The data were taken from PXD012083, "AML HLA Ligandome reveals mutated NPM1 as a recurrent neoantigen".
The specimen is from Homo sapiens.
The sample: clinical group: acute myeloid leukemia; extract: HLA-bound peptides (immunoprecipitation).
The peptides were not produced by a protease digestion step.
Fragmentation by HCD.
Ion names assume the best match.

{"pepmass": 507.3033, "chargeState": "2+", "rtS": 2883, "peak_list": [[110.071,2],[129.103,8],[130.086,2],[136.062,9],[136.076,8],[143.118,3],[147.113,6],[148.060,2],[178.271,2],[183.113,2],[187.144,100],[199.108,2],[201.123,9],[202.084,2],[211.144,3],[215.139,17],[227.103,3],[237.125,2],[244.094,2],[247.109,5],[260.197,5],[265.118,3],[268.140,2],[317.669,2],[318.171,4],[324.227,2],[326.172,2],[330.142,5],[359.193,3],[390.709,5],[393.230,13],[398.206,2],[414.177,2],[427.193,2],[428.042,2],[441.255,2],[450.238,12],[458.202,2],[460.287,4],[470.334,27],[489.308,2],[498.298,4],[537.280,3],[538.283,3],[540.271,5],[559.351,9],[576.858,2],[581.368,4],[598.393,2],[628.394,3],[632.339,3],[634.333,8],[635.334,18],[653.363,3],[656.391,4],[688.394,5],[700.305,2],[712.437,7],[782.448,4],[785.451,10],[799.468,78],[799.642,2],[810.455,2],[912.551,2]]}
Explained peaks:
* 129.103 = y1-H2O
* 130.086 = y1-NH3
* 147.113 = y1
* 183.113 = int LS-H2O
* 187.144 = a2
* 201.123 = int LS
* 202.084 = int SN
* 211.144 = int PL
* 215.139 = b2
* 260.197 = y2
* 324.227 = int PLL
* 330.142 = int SNQ
* 398.206 = b4-H2O
* 427.193 = int SNQP
* 470.334 = y4
* 498.298 = p-H2O 2+
* 581.368 = y5-NH3
* 598.393 = y5
* 712.437 = y6
* 782.448 = y7-NH3
* 799.468 = y7
* 912.551 = y8
ID: TLSNQPLLK
Reliability: 99%
Monoisotopic mass: 1012.5917 Da
Precursor error: +0.3 ppm
Explained intensity: 62%
Bond coverage: 7 of 8
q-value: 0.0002
Organism: Homo sapiens
Measured neutral mass: 1012.592 Da
Order taken from the database: P6-L7